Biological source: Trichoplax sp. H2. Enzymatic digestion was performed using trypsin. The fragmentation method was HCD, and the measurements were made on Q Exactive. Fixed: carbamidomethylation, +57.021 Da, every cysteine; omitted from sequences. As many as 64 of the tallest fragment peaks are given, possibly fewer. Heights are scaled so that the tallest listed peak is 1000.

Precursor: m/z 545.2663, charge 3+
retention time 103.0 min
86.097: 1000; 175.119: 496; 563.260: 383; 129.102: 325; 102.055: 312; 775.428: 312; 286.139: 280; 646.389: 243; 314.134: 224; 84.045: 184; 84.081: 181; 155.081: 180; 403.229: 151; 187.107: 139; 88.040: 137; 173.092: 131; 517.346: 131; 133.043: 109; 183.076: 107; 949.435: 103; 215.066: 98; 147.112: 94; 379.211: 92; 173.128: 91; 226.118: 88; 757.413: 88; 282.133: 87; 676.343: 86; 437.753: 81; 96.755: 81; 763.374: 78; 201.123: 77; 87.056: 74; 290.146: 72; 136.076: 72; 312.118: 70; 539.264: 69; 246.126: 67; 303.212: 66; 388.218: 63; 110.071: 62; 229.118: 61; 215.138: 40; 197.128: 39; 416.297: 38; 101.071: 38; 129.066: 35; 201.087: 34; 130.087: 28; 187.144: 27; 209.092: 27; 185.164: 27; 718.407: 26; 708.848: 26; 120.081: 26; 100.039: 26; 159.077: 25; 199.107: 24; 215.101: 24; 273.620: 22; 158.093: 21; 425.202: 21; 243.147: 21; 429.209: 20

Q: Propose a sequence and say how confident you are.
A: EAELNKGESICIDR
Conf.: 0.99

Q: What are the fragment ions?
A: {"175.119": "y1 +R", "290.146": "y2 +D", "403.229": "y3 +I", "563.260": "y4 +C", "282.133": "y4(2+)", "676.343": "y5 +I", "763.374": "y6 +S", "949.435": "y8 +GE", "201.087": "b2 +EA", "158.093": "y1-NH3", "273.620": "y4-NH3(2+)", "708.848": "y12-NH3(2+)", "183.076": "b2-H2O", "312.118": "b3-H2O", "425.202": "b4-H2O", "102.055": "a1", "173.092": "a2", "173.128": "int. SI-CO", "201.123": "int. SI", "229.118": "int. ID", "429.209": "int. NKGE", "84.045": "imm. E-H2O", "84.081": "imm. K-NH3", "86.097": "imm. L/I", "87.056": "imm. N", "88.040": "imm. D", "133.043": "imm. C(cam)"}

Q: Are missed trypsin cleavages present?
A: n = 1; after K6.

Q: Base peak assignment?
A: The signal at m/z 86.097 is annotated imm. L/I: the immonium ion of leucine or isoleucine.